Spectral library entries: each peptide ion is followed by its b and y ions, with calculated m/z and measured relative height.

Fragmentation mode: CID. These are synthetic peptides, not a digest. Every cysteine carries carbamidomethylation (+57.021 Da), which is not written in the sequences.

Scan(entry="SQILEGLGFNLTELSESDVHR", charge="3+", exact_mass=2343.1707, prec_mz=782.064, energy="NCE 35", ions=[(312.178, 10, "y(2)"), (329.182, 100, "b(3)"), (415.194, 30, "y(7)(2+)"), (442.266, 70, "b(4)"), (526.273, 30, "y(4)"), (536.257, 20, "y(9)(2+)"), (571.309, 110, "b(5)"), (613.305, 20, "y(5)"), (628.330, 30, "b(6)"), (643.323, 10, "y(11)(2+)"), (700.344, 110, "y(12)(2+)"), (741.414, 150, "b(7)"), (742.348, 80, "y(6)"), (773.878, 200, "y(13)(2+)"), (798.436, 30, "b(8)"), (802.389, 699, "y(14)(2+)"), (829.380, 30, "y(7)"), (858.931, 170, "y(15)(2+)"), (887.442, 999, "y(16)(2+)"), (942.464, 50, "y(8)"), (945.504, 30, "b(9)"), (951.963, 739, "y(17)(2+)"), (1008.505, 999, "y(18)(2+)"), (1065.047, 739, "y(19)(2+)"), (1071.506, 20, "y(9)"), (1085.537, 10, "b(20)(2+)"), (1172.554, 10, "y(10)")])

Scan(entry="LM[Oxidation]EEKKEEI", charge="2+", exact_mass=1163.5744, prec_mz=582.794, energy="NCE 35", ions=[(261.145, 90, "y(2)"), (388.205, 20, "b(6)(2+)"), (390.187, 40, "y(3)"), (452.735, 80, "y(7)(2+)"), (517.247, 559, "b(8)(2+)"), (519.212, 999, "b(4)"), (526.252, 869, "y(8)(2+)"), (646.377, 130, "y(5)"), (647.307, 50, "b(5)"), (775.402, 130, "b(6)"), (904.462, 320, "y(7)"), (1033.487, 20, "b(8)"), (1051.498, 20, "y(8)")])

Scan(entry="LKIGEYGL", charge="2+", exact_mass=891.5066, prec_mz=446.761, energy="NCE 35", ions=[(132.102, 10, "y(1)"), (189.123, 50, "y(2)"), (242.186, 480, "b(2)"), (352.187, 130, "y(3)"), (355.270, 60, "b(3)"), (381.213, 20, "b(7)(2+)"), (412.292, 40, "b(4)"), (481.229, 30, "y(4)"), (538.251, 70, "y(5)"), (541.334, 110, "b(5)"), (651.335, 999, "y(6)"), (704.398, 90, "b(6)"), (761.419, 100, "b(7)"), (779.430, 90, "y(7)")])

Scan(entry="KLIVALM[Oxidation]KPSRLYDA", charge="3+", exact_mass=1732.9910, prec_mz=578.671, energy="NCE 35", ions=[(242.186, 10, "b(2)"), (355.270, 20, "b(3)"), (411.211, 60, "y(7)(2+)"), (454.339, 30, "b(4)"), (475.259, 10, "y(8)(2+)"), (525.376, 40, "b(5)"), (548.776, 110, "y(9)(2+)"), (549.341, 150, "b(10)(2+)"), (605.318, 20, "y(10)(2+)"), (638.460, 40, "b(6)"), (640.837, 70, "y(11)(2+)"), (683.934, 10, "b(12)(2+)"), (690.371, 250, "y(12)(2+)"), (724.362, 10, "y(6)"), (746.913, 759, "y(13)(2+)"), (765.465, 30, "b(13)(2+)"), (785.495, 60, "b(7)"), (803.455, 999, "y(14)(2+)"), (821.415, 270, "y(7)"), (822.979, 40, "b(14)(2+)"), (913.590, 20, "b(8)"), (949.510, 30, "y(8)")])

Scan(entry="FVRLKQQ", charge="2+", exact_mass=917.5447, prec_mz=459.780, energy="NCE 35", ions=[(147.076, 240, "y(1)"), (247.144, 60, "b(2)"), (258.661, 40, "y(4)(2+)"), (275.135, 110, "y(2)"), (322.716, 50, "b(5)(2+)"), (336.711, 20, "y(5)(2+)"), (386.245, 410, "y(6)(2+)"), (403.245, 549, "b(3)"), (516.329, 220, "b(4)"), (644.424, 999, "b(5)"), (672.415, 280, "y(5)"), (771.484, 40, "y(6)"), (772.483, 749, "b(6)")])

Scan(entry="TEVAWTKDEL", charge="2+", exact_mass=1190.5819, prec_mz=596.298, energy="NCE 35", ions=[(231.098, 60, "b(2)"), (330.166, 60, "b(3)"), (401.203, 60, "b(4)"), (408.716, 10, "b(7)(2+)"), (431.719, 10, "y(7)(2+)"), (466.230, 40, "b(8)(2+)"), (481.253, 60, "y(8)(2+)"), (504.266, 40, "y(4)"), (530.751, 549, "b(9)(2+)"), (545.774, 20, "y(9)(2+)"), (587.282, 999, "b(5)"), (605.314, 60, "y(5)"), (688.330, 20, "b(6)"), (791.393, 110, "y(6)"), (862.430, 80, "y(7)"), (931.452, 40, "b(8)"), (961.499, 70, "y(8)"), (1060.495, 60, "b(9)")])

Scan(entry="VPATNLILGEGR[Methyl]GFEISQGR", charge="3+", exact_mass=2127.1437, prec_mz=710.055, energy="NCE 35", ions=[(447.231, 38, "y(4)"), (560.797, 480, "y(10)(2+)"), (596.340, 38, "b(6)"), (618.359, 38, "b(12)(2+)"), (625.318, 38, "y(11)(2+)"), (653.829, 596, "y(12)(2+)"), (689.358, 58, "y(6)"), (766.913, 403, "y(14)(2+)"), (822.508, 38, "b(8)"), (823.455, 288, "y(15)(2+)"), (880.476, 403, "y(16)(2+)"), (893.448, 77, "y(8)"), (931.000, 634, "y(17)(2+)"), (966.518, 999, "y(18)(2+)"), (1008.572, 38, "b(10)"), (1015.045, 307, "y(19)(2+)")])

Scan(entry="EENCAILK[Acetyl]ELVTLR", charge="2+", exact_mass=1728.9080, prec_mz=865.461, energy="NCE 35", ions=[(288.203, 10, "y(2)"), (389.251, 120, "y(3)"), (488.319, 130, "y(4)"), (601.403, 80, "y(5)"), (604.203, 10, "b(5)"), (621.805, 10, "b(10)(2+)"), (671.340, 20, "b(11)(2+)"), (679.397, 40, "y(11)(2+)"), (717.287, 60, "b(6)"), (721.863, 30, "b(12)(2+)"), (730.446, 999, "y(6)"), (736.419, 50, "y(12)(2+)"), (778.405, 90, "b(13)(2+)"), (800.940, 140, "y(13)(2+)"), (830.371, 40, "b(7)"), (900.551, 110, "y(7)"), (1000.477, 20, "b(8)"), (1013.635, 150, "y(8)"), (1126.719, 70, "y(9)"), (1129.519, 30, "b(9)"), (1197.757, 30, "y(10)"), (1242.604, 60, "b(10)"), (1341.672, 100, "b(11)"), (1357.787, 30, "y(11)"), (1442.720, 30, "b(12)"), (1555.804, 30, "b(13)")])

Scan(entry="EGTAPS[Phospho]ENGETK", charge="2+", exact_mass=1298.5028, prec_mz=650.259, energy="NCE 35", ions=[(248.160, 110, "y(2)"), (288.119, 30, "b(3)"), (359.156, 130, "b(4)"), (422.658, 130, "y(7)(2+)"), (434.225, 50, "y(4)"), (456.209, 20, "b(5)"), (471.184, 799, "y(8)(2+)"), (506.703, 130, "y(9)(2+)"), (548.267, 140, "y(5)"), (557.227, 130, "y(10)(2+)"), (585.737, 90, "y(11)(2+)"), (623.207, 190, "b(6)"), (677.310, 30, "y(6)"), (844.308, 240, "y(7)"), (923.314, 40, "b(9)"), (941.361, 999, "y(8)"), (1012.398, 50, "y(9)"), (1052.357, 40, "b(10)"), (1153.405, 10, "b(11)"), (1170.467, 40, "y(11)")])